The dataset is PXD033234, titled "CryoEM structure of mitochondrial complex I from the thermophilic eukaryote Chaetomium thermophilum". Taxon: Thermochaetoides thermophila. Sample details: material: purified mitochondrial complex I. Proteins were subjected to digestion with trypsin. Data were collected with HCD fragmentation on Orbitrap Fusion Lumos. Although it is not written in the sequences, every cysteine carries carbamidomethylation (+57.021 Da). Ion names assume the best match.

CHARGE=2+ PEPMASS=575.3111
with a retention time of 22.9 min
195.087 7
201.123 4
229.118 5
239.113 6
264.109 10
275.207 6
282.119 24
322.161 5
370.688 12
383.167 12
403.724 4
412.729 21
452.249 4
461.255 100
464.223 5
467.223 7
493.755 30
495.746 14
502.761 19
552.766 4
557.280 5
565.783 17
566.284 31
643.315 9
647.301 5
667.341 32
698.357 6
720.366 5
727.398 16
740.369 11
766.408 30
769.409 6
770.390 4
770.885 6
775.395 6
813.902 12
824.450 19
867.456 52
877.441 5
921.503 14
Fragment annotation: 275.21 [y2 +KK], 727.40 [y6], 824.45 [y7 +P], 412.73 [y7²⁺], 921.50 [y8 +P], 461.26 [y8²⁺], 229.12 [b2 +ID], 403.72 [y7-H2O²⁺], 452.25 [y8-H2O²⁺], 201.12 [a2], 647.30 [int. PPPEPE]
Assignment: IDPPPEPEKK (90%)
Modifications: none
Molecular formula: C52H84N12O17
Monoisotopic mass: 1148.6077 Da
Precursor error: -0.1 ppm
Bond coverage: 4 of 9
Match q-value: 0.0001
Protein match: alpha-glucosidase (CTHT_0064960, G0SG42)
Species: Chaetomium thermophilum
Measured neutral mass: 1148.608 Da
Order taken from the database: I1-D2, P5-E8
Looks chimeric with: SGHTVTVYER [z=2] - 282.12 [b3], 383.17 [b4], 467.22 [y3], 667.34 [y5], 766.41 [y6], 867.46 [y7]